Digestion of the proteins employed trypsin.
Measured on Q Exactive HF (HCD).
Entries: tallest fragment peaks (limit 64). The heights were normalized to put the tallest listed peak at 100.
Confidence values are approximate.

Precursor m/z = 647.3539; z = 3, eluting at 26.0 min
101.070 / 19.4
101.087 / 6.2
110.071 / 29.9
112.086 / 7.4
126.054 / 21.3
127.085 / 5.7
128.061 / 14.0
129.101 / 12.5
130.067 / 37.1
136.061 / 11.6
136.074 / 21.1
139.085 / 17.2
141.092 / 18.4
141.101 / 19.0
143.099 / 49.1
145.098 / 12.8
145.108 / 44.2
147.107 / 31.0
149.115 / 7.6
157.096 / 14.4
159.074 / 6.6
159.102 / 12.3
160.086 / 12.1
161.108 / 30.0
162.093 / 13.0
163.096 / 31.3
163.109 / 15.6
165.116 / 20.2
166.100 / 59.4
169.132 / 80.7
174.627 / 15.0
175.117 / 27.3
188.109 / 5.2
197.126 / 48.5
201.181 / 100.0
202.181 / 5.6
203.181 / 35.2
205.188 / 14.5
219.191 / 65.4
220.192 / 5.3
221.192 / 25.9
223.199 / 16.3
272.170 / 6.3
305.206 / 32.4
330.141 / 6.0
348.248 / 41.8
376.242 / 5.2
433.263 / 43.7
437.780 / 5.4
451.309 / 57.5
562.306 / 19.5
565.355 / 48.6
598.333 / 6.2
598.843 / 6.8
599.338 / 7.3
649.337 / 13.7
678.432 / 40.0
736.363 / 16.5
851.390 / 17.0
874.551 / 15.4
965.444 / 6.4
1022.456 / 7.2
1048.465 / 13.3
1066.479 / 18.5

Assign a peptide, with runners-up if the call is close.
[iTRAQ8plex]-QESSN[Deamidated]GGTPVINK[iTRAQ8plex]
Estimated probability: 99%

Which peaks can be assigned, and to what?
y1 at 451.309 | y2 at 565.355 | y3 at 678.432 | y5 at 874.551 | y5 2+ at 437.780 | b1 at 433.263 | b2 at 562.306 | b3 at 649.337 | b4 at 736.363 | b5 at 851.390 | b7 at 965.444 | b8 at 1066.479 | b8-H2O at 1048.465 | Q immonium at 101.070 | whole tag at 305.206

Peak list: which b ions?
b1, b2, b3, b4, b5, b7 and b8.